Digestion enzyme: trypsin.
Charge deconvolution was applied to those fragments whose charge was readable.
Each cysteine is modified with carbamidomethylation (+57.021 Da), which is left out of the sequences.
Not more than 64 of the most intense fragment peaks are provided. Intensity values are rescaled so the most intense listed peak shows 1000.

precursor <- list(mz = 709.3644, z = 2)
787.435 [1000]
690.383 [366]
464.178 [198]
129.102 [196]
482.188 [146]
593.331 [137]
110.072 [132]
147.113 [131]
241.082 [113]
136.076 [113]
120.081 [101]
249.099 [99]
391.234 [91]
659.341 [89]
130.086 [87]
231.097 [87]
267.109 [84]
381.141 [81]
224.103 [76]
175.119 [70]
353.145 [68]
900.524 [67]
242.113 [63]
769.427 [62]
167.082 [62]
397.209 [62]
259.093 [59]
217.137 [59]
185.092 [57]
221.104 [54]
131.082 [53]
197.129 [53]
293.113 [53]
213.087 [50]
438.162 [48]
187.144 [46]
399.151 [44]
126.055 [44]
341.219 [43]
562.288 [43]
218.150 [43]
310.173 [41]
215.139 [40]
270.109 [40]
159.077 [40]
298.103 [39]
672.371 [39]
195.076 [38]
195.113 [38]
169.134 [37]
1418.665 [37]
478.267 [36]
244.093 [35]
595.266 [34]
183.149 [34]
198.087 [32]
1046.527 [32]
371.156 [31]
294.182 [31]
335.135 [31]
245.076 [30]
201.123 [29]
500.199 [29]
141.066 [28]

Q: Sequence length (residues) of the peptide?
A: Number of residues: 13.

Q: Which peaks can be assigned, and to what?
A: 147.113 = y1 +K; 310.173 = y2 +Y; 397.209 = y3 +S; 593.331 = y5 +PV; 690.383 = y6 +P; 787.435 = y7 +P; 900.524 = y8 +L; 259.093 = b2 +EE; 129.102 = y1-H2O; 130.086 = y1-NH3; 478.267 = y4-H2O; 672.371 = y6-H2O; 769.427 = y7-H2O; 241.082 = b2-H2O; 298.103 = b3-H2O; 399.151 = b4-H2O; 500.199 = b5-H2O; 231.097 = a2; 131.082 = int GT-CO; 141.066 = int GT-H2O; 159.077 = int GT; 169.134 = int PV-CO; 187.144 = int TL-CO; 195.113 = int PP; 197.129 = int PV; 215.139 = int TL; 294.182 = int PPV; 391.234 = int PPPV; 136.076 = imm Y

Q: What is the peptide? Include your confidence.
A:
* EEGTTLPPPVSYK - 0.99

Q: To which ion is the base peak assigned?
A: The annotation at m/z 787.435 is y7, which stands for the last 7 residues (PPPVSYK), charge 1+.

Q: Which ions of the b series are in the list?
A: b2.

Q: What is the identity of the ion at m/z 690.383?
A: Peak m/z 690.383 -> y6: the last 6 residues (PPVSYK), charge 1+.